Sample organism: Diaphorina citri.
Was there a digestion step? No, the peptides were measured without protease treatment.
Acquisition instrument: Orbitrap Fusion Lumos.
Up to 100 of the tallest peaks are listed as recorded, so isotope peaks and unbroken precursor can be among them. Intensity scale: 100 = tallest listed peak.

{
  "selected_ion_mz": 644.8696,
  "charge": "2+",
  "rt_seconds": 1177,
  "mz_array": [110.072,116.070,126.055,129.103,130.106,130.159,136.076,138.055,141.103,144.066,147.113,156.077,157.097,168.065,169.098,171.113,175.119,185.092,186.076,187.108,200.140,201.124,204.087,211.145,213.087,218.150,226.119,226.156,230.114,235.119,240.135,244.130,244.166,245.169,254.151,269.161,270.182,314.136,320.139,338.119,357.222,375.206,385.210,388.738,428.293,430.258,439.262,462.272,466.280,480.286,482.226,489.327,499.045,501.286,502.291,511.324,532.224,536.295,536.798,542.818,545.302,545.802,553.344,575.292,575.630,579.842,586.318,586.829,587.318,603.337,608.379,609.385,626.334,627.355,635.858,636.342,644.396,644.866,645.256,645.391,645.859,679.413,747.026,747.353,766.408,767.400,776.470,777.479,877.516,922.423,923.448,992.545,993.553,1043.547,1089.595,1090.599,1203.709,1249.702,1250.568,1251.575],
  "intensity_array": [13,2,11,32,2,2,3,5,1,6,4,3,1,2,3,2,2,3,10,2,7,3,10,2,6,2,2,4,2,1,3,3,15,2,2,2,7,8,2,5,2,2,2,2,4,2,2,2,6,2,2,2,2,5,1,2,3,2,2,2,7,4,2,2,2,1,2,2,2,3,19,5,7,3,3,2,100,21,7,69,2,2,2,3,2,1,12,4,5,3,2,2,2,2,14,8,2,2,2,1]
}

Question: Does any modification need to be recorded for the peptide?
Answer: No.

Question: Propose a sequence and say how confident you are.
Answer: AKPDTPAPPPAVK
Confidence: almost certain, 99%

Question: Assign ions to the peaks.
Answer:
129.103	y1-18
130.106	y1-18 M+1
147.113	y1
200.140	b2
314.136	PDT internal
388.738	y8^2
430.258	y9-18^2
439.262	y9^2
462.272	PPPAV internal
482.226	PDTPA internal
511.324	y5
536.295	y11-18^2
536.798	y11-18^2 M+1
545.302	y11^2
545.802	y11^2 M+1
608.379	y6
609.385	y6 M+1
635.858	precursor-18^2
644.866	precursor^2
679.413	y7
776.470	y8
777.479	y8 M+1
877.516	y9
992.545	y10
993.553	y10 M+1
1043.547	b11
1089.595	y11
1090.599	y11 M+1

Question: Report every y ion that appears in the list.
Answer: y1, y5, y6, y7, y8, y9, y10 and y11.

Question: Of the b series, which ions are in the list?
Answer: b2 and b11.

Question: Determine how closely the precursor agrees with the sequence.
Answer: Theoretical m/z = 644.8666, thus error = +4.6 ppm.